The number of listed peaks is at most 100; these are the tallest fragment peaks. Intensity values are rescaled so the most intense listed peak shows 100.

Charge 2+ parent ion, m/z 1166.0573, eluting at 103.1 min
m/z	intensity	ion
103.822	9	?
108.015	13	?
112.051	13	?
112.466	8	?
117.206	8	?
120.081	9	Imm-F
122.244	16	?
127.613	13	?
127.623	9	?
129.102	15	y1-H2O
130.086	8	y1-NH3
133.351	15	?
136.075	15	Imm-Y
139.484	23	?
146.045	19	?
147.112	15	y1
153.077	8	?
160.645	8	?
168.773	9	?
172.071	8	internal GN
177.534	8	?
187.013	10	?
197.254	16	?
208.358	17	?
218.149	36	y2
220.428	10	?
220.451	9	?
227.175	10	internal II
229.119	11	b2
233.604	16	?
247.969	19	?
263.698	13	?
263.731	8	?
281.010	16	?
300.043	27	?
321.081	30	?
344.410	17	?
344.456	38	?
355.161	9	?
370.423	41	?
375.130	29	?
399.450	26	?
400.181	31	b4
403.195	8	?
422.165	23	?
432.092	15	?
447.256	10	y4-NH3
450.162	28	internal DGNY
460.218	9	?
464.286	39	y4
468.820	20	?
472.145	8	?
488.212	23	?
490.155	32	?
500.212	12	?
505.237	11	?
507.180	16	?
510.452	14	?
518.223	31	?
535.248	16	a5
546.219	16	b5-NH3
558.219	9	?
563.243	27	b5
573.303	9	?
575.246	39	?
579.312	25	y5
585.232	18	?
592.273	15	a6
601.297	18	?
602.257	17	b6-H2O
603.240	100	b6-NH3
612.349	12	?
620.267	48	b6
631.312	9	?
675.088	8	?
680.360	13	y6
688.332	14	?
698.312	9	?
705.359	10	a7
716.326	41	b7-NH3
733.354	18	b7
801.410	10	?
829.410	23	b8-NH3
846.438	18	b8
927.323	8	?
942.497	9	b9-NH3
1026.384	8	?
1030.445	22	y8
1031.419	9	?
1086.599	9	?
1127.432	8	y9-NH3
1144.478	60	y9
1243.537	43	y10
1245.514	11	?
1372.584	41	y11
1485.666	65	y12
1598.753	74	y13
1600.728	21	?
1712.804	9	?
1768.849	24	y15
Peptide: IDGNYGIILEVNC[Cysteinyl]QTDFVAK
Assignment confidence: 85%
Mods: cysteinylation on C13; Elemental formula: C101H159N25O34S2; Calculated monoisotopic mass: 2330.0923 Da; Bonds covered: 15 of 19; Source protein: Elongation factor Ts (tsf, P0A6P3)

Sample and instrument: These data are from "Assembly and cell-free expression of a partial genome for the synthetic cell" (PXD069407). Conditions of this sample: material: cell-free expression reaction (PURE system); time: 16 h at 37 °C; extract: tryptic digest. The proteins underwent trypsin digestion. Data acquired on Q Exactive.